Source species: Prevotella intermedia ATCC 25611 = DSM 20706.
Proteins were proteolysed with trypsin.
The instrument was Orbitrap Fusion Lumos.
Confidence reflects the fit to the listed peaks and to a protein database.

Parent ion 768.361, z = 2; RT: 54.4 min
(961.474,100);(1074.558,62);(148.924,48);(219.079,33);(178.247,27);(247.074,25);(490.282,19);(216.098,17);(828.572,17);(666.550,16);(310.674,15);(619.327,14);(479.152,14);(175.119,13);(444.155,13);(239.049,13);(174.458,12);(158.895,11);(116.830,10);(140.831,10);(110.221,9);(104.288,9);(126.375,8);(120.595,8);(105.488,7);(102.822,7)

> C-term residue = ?
Residue: arginine (R).

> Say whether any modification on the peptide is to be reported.
No modification to report.

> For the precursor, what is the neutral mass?
1534.707 Da, obtained as 2 × (m/z − 1.00728).

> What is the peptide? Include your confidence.
DMSQIDNLEALMR
Probability: 99%

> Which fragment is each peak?
961.47 is y8, 1074.56 is y9, 219.08 is a2, 247.07 is b2, 490.28 is y4, 216.10 is int(SQ), 619.33 is y5, 175.12 is y1, 444.16 is b4-H2O